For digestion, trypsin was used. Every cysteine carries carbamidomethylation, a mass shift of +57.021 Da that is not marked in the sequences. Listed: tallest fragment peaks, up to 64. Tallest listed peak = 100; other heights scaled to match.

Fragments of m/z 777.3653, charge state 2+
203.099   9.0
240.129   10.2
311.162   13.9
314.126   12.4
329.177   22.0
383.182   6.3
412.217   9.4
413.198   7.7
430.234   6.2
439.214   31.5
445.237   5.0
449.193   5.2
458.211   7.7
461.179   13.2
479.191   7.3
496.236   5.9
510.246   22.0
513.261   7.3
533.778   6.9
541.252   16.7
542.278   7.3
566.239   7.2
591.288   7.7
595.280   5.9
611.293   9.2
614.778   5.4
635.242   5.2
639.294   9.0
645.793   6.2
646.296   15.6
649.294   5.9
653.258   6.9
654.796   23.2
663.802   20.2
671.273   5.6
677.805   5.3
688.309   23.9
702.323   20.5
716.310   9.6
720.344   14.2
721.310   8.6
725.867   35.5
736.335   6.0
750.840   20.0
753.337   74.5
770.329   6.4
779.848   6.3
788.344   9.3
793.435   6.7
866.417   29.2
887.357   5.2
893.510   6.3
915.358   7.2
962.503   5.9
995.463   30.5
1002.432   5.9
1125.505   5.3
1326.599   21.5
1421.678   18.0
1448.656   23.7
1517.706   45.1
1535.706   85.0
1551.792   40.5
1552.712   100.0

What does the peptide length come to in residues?
A total of 13 residues.

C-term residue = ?
It is lysine (K).

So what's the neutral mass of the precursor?
A neutral mass of 1552.716 Da follows from (m/z − 1.00728) × 2.

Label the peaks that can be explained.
{"329.177": "b3", "412.217": "b4-H2O", "413.198": "b4-NH3", "439.214": "y3", "510.246": "y4", "541.252": "b5-H2O", "639.294": "y5", "654.796": "y11-H2O++", "663.802": "y11++", "688.309": "b6", "720.344": "y12++", "753.337": "y6", "866.417": "y7", "995.463": "y8", "1326.599": "y11", "1421.678": "y12-H2O"}

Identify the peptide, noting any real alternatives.
1. NLTTEEINEAYEK [secure]

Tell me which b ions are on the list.
b3 and b6.